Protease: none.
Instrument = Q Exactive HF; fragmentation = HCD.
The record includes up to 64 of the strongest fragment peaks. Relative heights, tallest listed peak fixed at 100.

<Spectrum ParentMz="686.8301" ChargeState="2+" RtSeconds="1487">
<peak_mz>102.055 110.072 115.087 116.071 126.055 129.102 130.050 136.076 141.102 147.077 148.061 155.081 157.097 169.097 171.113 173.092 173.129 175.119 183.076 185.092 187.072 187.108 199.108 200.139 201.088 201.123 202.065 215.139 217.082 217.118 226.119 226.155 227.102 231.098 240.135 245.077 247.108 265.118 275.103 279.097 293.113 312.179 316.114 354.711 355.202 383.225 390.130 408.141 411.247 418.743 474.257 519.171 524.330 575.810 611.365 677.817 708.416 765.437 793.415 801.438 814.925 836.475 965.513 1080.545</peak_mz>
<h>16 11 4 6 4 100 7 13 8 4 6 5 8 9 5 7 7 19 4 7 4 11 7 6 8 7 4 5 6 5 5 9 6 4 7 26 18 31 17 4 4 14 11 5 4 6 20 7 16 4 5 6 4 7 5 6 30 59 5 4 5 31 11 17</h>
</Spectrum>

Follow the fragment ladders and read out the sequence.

The precursor has m/z 686.8301 and charge 2+, which gives a neutral mass of 1371.646 Da.

y series (read from the C-terminus; start 19.018, water plus a proton):
y1 175.119: +156.101 = R
y2 312.179: +137.060 = H
y3 411.247: +99.068 = V
y4 524.330: +113.083 = L/I
y5 611.365: +87.035 = S
y6 708.416: +97.051 = P
y7 765.437: +57.021 = G
y8 836.475: +71.038 = A
y9 965.513: +129.038 = E
y10 1080.545: +115.032 = D
Delta (MH+ - last y): 292.11 = a gap that fits E + Y (order open)

Take a proton (1.007) as the start and read the b series from the N-terminus:
b2 293.113: +292.106 = a gap that fits E + Y (order open)
b3 408.141: +115.028 = D

Sequence with mass gaps: [292.106]DEAGPSLVHR. I and L are not distinguished.

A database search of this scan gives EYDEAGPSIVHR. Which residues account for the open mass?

EY accounts for the 292.106 gap (calc. 292.106).
Its calculated mass is 1371.642 Da, and the precursor gives 1371.646.

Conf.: 99%
Fragment ions: y1 at 175.119, y2 at 312.179, y3 at 411.247, y4 at 524.330, y5 at 611.365, y6 at 708.416, y6^2+ at 354.711, y7 at 765.437, y7^2+ at 383.225, y8 at 836.475, y8^2+ at 418.743, y9 at 965.513, y10 at 1080.545, b2 at 293.113, b3 at 408.141, y9-H2O^2+ at 474.257, b2-H2O at 275.103, b3-H2O at 390.130, b4-H2O at 519.171, a1 at 102.055, a2 at 265.118, prec-H2O^2+ at 677.817, internal-GP at 155.081, internal-PS-CO at 157.097, internal-EA-CO at 173.092, internal-SI-CO at 173.129, internal-EA-H2O at 183.076, internal-PS at 185.092, internal-EA at 201.088, internal-SI at 201.123, internal-DE-CO at 217.082, internal-AGP at 226.119, internal-DE at 245.077, internal-YD at 279.097, internal-DEA at 316.114, immonium H at 110.072, immonium Y at 136.076